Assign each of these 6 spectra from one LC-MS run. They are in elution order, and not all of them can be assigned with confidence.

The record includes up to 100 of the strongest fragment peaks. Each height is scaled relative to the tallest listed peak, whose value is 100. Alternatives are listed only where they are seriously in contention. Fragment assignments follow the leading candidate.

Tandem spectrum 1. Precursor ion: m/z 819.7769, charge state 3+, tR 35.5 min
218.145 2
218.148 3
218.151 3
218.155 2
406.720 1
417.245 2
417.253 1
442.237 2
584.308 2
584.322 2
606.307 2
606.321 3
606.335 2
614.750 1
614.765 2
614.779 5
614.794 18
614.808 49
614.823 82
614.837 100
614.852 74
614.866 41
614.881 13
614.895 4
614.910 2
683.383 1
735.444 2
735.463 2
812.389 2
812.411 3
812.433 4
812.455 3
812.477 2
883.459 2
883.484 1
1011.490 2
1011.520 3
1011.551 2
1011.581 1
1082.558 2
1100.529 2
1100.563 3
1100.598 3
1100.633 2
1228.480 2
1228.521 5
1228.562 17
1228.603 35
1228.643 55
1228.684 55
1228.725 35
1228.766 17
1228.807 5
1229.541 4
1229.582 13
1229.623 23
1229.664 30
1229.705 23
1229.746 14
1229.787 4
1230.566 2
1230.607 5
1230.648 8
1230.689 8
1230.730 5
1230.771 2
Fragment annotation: y20(2+) (1100.598)
Peptide: GVTISDHGAIQELIRHGVARDGR
Match probability: 30%
Other contenders: QMPGVTVVAVYGGAPM(ox)GPQLKAIR selected as M+1, probability 15%; something else, probability 55%

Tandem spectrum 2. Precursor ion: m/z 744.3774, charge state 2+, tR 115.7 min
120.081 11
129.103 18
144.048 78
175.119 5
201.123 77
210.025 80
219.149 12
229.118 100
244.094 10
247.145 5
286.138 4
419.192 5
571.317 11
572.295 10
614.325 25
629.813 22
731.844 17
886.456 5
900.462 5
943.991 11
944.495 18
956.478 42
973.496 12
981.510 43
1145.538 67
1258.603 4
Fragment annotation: y1-18 (129.103), a2 (201.123), b2 (229.118), internal-LGD (286.138), y5 (571.317), y12(2+) (629.813), y8 (886.456), y9-17 (956.478), y9 (973.496), y11 (1145.538), y12 (1258.603)
Peptide: DLLGDSSEVSLSHK selected as M+1
Match probability: 85%
Other contenders: something else, probability 15%
Molecular formula: C62H103N17O25; Explained intensity: 52%; Organism: Pseudomonas putida; Order not shown by the fragments: D1-L2, G4-D5, S7-V9, S10-K14

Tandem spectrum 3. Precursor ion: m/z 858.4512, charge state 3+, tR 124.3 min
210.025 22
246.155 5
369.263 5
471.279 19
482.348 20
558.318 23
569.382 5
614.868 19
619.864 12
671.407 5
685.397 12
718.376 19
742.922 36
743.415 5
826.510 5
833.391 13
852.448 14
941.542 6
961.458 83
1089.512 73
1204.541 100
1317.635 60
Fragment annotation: y2 (246.155), b3 (369.263), b8(2+) (471.279), b4 (482.348), b5 (569.382), b11-18(2+) (619.864), b12(2+) (685.397), y6 (718.376), b13(2+) (742.922), b7 (826.510), y7 (833.391), precursor-18(3+) (852.448), b8 (941.542), y9 (961.458), y11 (1089.512), y12 (1204.541), y13 (1317.635)
Peptide: RVILSKEN(deam)TTIIDGAGADTEIEAR
Match probability: 98%
Molecular formula: C108H185N31O41; Explained intensity: 87%; Organism: Pseudomonas putida; Order not shown by the fragments: R1-I3, K6-E7, T9-I11, G14-A15, G16-A17, T19-E22, A23-R24

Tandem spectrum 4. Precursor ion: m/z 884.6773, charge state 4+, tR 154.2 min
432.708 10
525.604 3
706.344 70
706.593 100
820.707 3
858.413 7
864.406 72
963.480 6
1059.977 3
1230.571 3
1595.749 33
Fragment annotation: y8(2+) (432.708), b20(3+) (820.707), b21(3+) (858.413), y8 (864.406), y9 (963.480), b17(2+) (1059.977), b20(2+) (1230.571)
Peptide: ETLEYHHDKHHNTYVVN(deam)LNNLVPGTEFEGK
Match probability: 15%
Other contenders: ETLEYHHDKHHN(deam)TYVVNLNNLVPGTEFEGK, probability 15%; ETLEYHHDKHHNTYVVNLNN(deam)LVPGTEFEGK, probability 15%; ETLEYHHDKHHNTYVVNLN(deam)NLVPGTEFEGK, probability 10%; something else, probability 45%

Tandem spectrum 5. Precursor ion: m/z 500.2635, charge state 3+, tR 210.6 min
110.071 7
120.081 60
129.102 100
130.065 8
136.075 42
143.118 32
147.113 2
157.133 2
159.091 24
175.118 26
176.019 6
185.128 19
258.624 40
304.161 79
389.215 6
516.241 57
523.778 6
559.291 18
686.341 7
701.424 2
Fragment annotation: imm(F) (120.081), imm(Y) (136.075), y1 (175.118), y4(2+) (258.624), y2 (304.161), b3 (389.215), y4 (516.241), y6 (686.341)
Peptide: FIQFYLGLPDER selected as M+1
Match probability: 90%
Molecular formula: C72H104N16O19; Explained intensity: 58%; Organism: Pseudomonas putida; Order not shown by the fragments: F1-Q3, F4-L6, G7-L8, P9-D10

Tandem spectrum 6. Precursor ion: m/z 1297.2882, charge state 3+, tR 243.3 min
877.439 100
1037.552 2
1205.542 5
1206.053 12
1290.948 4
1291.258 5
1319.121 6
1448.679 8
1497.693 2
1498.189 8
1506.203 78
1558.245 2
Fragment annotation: y8 (877.439), b20(2+) (1205.542), b20(2+) M+1 (1206.053), precursor-17(3+) (1290.948), b24(2+) (1448.679), b25-17(2+) (1497.693), b25-17(2+) M+1 (1498.189), b25(2+) (1506.203)
Peptide: NRLEQSDVMTWLEGNRDSYDLIFIDPPTFSNSK selected as M+2
Match probability: 50%
Other contenders: NRLEQSDVM(ox)AWLEANRDSYDLIFIDPPTFSNSK selected as M+2, probability 5%; something else, probability 45%

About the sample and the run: The sample material stems from Pseudomonas putida KT2440. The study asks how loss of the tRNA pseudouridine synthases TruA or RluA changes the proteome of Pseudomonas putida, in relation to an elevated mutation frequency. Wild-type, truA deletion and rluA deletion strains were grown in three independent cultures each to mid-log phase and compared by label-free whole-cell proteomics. Sample conditions: strain: PaW85 (KT2440 isogenic); material: whole cells; genotype: wild type; medium: M9 glucose + casamino acids; time: mid-log phase. Enzyme: trypsin. For these measurements the instrument was LTQ Orbitrap XL.